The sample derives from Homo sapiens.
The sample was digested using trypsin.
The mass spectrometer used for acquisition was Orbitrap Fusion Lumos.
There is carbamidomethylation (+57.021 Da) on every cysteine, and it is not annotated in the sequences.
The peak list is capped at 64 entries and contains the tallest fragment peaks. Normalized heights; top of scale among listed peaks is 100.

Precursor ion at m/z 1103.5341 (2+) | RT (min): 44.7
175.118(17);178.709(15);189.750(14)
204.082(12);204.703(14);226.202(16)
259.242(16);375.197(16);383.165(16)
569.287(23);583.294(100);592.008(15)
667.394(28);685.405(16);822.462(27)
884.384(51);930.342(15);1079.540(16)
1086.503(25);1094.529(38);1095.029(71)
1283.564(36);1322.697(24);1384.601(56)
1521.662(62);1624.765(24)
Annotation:
- y1, 175.118
- y3, 375.197
- y5, 583.294
- b6-H2O, 667.394
- b6, 685.405
- b7, 822.462
- y8, 884.384
- prec-H2O²⁺, 1094.529
- prec-NH3²⁺, 1095.029
- y12, 1283.564
- b12, 1322.697
- y13, 1384.601
- y14, 1521.662
Best hit: KGWLSLHTGNLDGEDHAAER
Chance of being right: 90%
Modified residues: none | Formula: C94H144N30O32 | Mass error: -1.2 ppm | Intensity explained: 71% | Cleavages seen: 7 of 19 | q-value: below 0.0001 | Taxon: Homo sapiens | Measured neutral mass: 2205.054 Da | Order not shown by the fragments: K1-L6, G9-D12, G13-D15, H16-A17, A18-E19